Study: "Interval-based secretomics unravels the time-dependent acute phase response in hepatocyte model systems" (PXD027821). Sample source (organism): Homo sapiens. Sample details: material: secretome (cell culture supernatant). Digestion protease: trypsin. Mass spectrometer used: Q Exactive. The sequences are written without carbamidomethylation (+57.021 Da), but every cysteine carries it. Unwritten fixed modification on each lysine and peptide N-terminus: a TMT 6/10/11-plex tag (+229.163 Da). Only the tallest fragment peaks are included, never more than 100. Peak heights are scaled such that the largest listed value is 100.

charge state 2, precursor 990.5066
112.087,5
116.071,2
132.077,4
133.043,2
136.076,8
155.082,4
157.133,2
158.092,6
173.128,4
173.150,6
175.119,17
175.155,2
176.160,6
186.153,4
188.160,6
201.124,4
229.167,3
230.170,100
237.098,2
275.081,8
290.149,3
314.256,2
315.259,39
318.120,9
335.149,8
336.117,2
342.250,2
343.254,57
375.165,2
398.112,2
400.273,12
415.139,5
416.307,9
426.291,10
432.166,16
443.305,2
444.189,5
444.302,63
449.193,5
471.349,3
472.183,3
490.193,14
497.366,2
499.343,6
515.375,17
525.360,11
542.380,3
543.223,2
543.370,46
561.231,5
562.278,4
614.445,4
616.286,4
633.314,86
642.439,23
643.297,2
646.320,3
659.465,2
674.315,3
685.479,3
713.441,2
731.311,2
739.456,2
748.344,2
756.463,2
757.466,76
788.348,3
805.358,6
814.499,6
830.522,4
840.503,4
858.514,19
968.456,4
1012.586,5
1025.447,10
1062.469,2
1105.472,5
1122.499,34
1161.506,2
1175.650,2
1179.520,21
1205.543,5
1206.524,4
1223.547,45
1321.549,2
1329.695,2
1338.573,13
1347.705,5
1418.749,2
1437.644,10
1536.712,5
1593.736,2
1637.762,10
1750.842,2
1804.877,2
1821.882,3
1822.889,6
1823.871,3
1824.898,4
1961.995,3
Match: LTVVDTPGYGDAINCR (0.99)
Modifications: only the fixed ones; Theoretical neutral mass: 1978.9985 Da; Cleavages seen: 15 of 15; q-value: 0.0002; Protein: Septin-2 (SEPTIN2, Q15019); Residues: 97-112; Species: Homo sapiens; Observed mass: 1978.999 Da; Order not shown by the fragments: none
Peak annotations: 175.119 is y1 | 335.149 is y2 | 449.193 is y3 | 562.278 is y4 | 633.314 is y5 | 748.344 is y6 | 805.358 is y7 | 1025.447 is y9 | 1122.499 is y10 | 1223.547 is y11 | 1338.573 is y12 | 1437.644 is y13 | 1536.712 is y14 | 1637.762 is y15 | 343.254 is b1 | 444.302 is b2 | 543.370 is b3 | 642.439 is b4 | 757.466 is b5 | 858.514 is b6 | 1012.586 is b8 | 1175.650 is b9 | 1347.705 is b11 | 1418.749 is b12 | 158.092 is y1-NH3 | 318.120 is y2-NH3 | 432.166 is y3-NH3 | 616.286 is y5-NH3 | 731.311 is y6-NH3 | 1105.472 is y10-NH3 | 1205.543 is y11-H2O | 1206.524 is y11-NH3 | 1321.549 is y12-NH3 | 426.291 is b2-H2O | 525.360 is b3-H2O | 739.456 is b5-H2O | 840.503 is b6-H2O | 1329.695 is b11-H2O | 315.259 is a1 | 416.307 is a2 | 515.375 is a3 | 614.445 is a4 | 830.522 is a6 | 155.082 is int PG | 173.128 is int TV-CO | 201.124 is int TV | 275.081 is int NC | 336.117 is int YGD | 375.165 is int PGYG | 490.193 is int PGYGD | 561.231 is int PGYGDA | 112.087 is imm. R-NH3 | 133.043 is imm. C(cam) | 136.076 is imm. Y | 230.170 is intact tag